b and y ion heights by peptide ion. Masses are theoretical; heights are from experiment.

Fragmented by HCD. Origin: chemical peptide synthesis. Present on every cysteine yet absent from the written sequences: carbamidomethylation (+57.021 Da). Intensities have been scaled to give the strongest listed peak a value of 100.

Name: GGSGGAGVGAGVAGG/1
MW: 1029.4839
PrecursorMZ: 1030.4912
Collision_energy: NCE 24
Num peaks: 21
204.098 1 y3
303.166 1 y4
360.188 3 y5
387.162 2 b6
431.225 4 y6
444.184 5 b7
488.246 81 y7
543.252 34 b8
587.315 19 y8
600.274 15 b9
644.336 37 y9
671.311 40 b10
715.373 10 y10
728.332 25 b11
772.395 7 y11
827.401 100 b12
829.416 11 y12
898.438 87 b13
916.448 7 y13
955.459 23 b14
973.470 1 y14

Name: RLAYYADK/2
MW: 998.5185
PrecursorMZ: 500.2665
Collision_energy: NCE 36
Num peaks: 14
147.113 76 y1
262.140 65 y2
270.192 5 b2
333.177 23 y3
334.182 2 b5²⁺
341.230 20 b3
496.240 8 y4
504.293 94 b4
659.304 2 y5
667.356 100 b5
730.341 2 y6
738.393 51 b6
843.425 4 y7
853.420 92 b7

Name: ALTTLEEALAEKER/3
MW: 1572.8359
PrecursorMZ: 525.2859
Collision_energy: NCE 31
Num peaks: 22
175.119 5 y1
185.128 38 b2
286.176 6 b3
304.162 3 y2
316.672 2 y5²⁺
373.214 3 y6²⁺
408.732 4 y7²⁺
432.257 8 y3
473.254 8 y8²⁺
537.775 26 y9²⁺
561.299 12 y4
594.317 46 y10²⁺
632.336 25 y5
644.841 42 y11²⁺
695.365 100 y12²⁺
745.420 15 y6
751.907 3 y13²⁺
758.393 2 b7
816.457 15 y7
945.500 11 y8
1074.543 14 y9
1187.627 5 y10

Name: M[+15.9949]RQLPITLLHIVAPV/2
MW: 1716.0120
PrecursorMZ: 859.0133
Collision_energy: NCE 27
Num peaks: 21
215.139 9 y2
286.176 3 y3
304.144 1 b2
428.739 1 b7²⁺
485.281 3 b8²⁺
541.823 3 b9²⁺
545.286 2 b4
610.353 56 b10²⁺
635.388 4 y6
666.895 52 b11²⁺
716.429 61 b12²⁺
751.947 100 b13²⁺
755.423 1 b6
800.474 2 b14²⁺
856.471 1 b7
969.555 3 b8
1082.639 12 b9
1172.740 1 y11
1219.698 2 b10
1431.850 1 b12
1502.888 2 b13

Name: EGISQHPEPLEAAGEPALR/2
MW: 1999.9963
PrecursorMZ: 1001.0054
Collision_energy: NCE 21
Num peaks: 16
175.119 10 y1
456.293 31 y4
642.357 6 y6
652.305 84 b6
743.886 20 y14²⁺
784.431 9 y8
851.431 10 y16²⁺
878.400 18 b8
936.484 23 y18²⁺
975.453 6 b9
1123.611 19 y11
1217.580 9 b11
1288.617 5 b12
1349.706 100 y13
1486.765 9 y14
1545.718 15 b15

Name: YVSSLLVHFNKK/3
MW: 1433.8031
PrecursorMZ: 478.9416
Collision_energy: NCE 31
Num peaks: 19
147.113 10 y1
263.139 16 b2
275.208 3 y2
337.193 5 y5²⁺
350.171 1 b3
386.727 4 y6²⁺
389.251 6 y3
443.269 8 y7²⁺
499.811 12 y8²⁺
536.319 12 y4
543.327 13 y9²⁺
586.843 100 y10²⁺
636.377 20 y11²⁺
673.378 31 y5
772.446 26 y6
885.531 14 y7
998.615 4 y8
1085.647 2 y9
1172.679 1 y10

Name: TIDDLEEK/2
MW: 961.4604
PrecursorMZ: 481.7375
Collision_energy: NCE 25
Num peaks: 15
147.113 1 y1
215.139 20 b2
276.155 4 y2
330.166 2 b3
374.672 1 y6²⁺
405.198 2 y3
431.214 3 y7²⁺
445.193 1 b4
518.282 5 y4
558.277 1 b5
633.309 6 y5
687.320 1 b6
748.336 100 y6
816.362 1 b7
861.420 5 y7